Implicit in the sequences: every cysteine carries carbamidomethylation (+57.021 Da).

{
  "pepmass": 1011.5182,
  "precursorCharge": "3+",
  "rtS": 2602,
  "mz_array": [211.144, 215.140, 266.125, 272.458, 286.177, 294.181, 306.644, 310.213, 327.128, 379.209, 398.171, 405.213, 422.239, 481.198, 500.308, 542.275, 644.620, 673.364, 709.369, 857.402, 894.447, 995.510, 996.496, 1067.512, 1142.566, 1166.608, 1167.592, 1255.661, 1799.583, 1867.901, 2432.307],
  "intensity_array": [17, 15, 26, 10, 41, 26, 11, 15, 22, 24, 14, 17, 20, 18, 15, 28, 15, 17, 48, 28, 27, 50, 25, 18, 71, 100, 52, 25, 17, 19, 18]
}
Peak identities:
| m/z | ion |
|---|---|
| 294.181 | y2 |
| 422.239 | y3 |
| 709.369 | y6 |
| 894.447 | y8 |
| 995.510 | y9 |
| 1142.566 | y10 |
| 1255.661 | y11 |
| 266.125 | b3 |
| 379.209 | b4 |
| 542.275 | b5 |
| 857.402 | b8 |
| 1166.608 | b11 |
| 405.213 | y3-NH3 |
| 211.144 | internal PL |
| 215.140 | internal TL |
| 286.177 | internal ATL |
| 310.213 | internal PLV |
| 327.128 | internal PND |
| 398.171 | internal PNDA |
Peptide: GHAIYPSMPLVPNDATLLFTNAGMVQFK
Certainty: 90%
Error: +0.9 ppm
Order taken from the database: G1-A3, P6-M8, P9-V11, P12-L17, N21-A22, G23-V25, F27-K28

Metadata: The sample: organism: Helicobacter pylori. Proteolysis was carried out with trypsin.